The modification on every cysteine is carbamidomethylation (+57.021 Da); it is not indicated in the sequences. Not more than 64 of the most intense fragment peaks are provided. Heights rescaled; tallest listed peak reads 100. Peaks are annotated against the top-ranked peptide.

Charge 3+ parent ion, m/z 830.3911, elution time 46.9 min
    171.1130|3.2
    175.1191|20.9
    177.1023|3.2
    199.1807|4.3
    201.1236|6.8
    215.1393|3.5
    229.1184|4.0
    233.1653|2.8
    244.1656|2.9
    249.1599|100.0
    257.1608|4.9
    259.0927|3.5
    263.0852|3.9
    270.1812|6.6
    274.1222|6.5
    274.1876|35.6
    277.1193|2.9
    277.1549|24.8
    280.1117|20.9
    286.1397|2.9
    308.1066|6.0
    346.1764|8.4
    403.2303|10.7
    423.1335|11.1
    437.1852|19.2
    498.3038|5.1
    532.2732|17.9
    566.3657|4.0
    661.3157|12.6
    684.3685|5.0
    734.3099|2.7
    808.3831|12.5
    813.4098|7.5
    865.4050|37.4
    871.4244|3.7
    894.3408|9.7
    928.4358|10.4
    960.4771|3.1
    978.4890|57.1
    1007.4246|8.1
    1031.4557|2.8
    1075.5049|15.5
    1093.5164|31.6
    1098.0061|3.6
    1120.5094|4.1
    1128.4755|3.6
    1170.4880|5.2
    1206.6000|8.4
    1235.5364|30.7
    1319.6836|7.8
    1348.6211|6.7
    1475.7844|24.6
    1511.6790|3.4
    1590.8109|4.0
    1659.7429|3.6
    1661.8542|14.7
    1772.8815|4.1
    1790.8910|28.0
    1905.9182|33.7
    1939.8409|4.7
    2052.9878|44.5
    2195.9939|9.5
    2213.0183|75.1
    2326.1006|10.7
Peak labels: 175.1191 = y1 | 274.1876 = y2 | 403.2303 = y3 | 532.2732 = y4 | 661.3157 = y5 | 808.3831 = y6 | 865.4050 = y7 | 978.4890 = y8 | 1093.5164 = y9 | 1206.6000 = y10 | 1319.6836 = y11 | 1475.7844 = y12 | 1590.8109 = y13 | 1661.8542 = y14 | 1790.8910 = y15 | 1905.9182 = y16 | 2052.9878 = y17 | 2213.0183 = y18 | 2326.1006 = y19 | 277.1549 = b2 | 437.1852 = b3 | 1170.4880 = b9 | 1511.6790 = b12 | 257.1608 = y2-NH3 | 960.4771 = y8-H2O | 1075.5049 = y9-H2O | 1772.8815 = y15-H2O | 2195.9939 = y18-NH3 | 1098.0061 = y18-H2O++ | 249.1599 = a2 | 171.1130 = internal LG | 201.1236 = internal ID-CO | 229.1184 = internal ID | 259.0927 = internal EE | 274.1222 = internal LC | 277.1193 = internal FE | 280.1117 = internal CF-CO | 286.1397 = internal DLG | 308.1066 = internal CF | 423.1335 = internal CFD | 498.3038 = internal DRLI
Best match: YLCFDEADRLIDLGFEEEVR
Conf.: near certain
Chemical formula: C110H165N27O37S; Share of listed intensity explained: 84%; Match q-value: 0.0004; Protein: RNA helicase (PF3D7_0527900, A0A5K1K8X8); Protein positions: 376-395; Protein's organism: Plasmodium falciparum; Measured neutral mass: 2488.151 Da

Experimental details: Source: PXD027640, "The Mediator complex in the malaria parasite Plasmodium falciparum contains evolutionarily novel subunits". Species: Plasmodium falciparum 3D7. Conditions of this sample: strain: 3D7; genotype: PfMed31 HA-tagged; treatment: bait: PfMed31-HA. Proteolysis: trypsin. What were the spectra measured on? Q Exactive.